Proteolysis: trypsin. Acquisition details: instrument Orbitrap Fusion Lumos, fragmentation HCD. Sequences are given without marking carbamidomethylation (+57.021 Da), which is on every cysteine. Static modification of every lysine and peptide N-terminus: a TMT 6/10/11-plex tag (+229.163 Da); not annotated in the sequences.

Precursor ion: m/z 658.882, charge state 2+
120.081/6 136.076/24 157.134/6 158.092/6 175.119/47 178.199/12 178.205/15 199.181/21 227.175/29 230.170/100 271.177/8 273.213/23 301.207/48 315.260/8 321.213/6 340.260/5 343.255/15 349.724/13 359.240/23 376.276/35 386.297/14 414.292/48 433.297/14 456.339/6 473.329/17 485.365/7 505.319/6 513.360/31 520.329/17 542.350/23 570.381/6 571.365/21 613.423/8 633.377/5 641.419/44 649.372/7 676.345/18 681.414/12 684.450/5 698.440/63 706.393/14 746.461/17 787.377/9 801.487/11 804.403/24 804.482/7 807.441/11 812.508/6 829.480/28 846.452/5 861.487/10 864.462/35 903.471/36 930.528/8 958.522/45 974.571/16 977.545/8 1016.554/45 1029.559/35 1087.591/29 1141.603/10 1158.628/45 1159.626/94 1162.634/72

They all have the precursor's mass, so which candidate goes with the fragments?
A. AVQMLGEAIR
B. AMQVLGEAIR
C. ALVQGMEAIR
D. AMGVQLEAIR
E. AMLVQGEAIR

Candidate C, ALVQGMEAIR.

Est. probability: 0.99
Assignments:
y1-NH3 158.092
y1 175.119
cleaved tag 230.170
y2-NH3 271.177
a1 273.213
b1 301.207
y3 359.240
a2 386.297
b2 414.292
a3 485.365
b3 513.360
a4 613.423
b4 641.419
y6 676.345
b5-NH3 681.414
b5 698.440
y7-NH3 787.377
a6 801.487
y7 804.403
b6 829.480
y8 903.471
a7 930.528
b7 958.522
y9 1016.554
b8 1029.559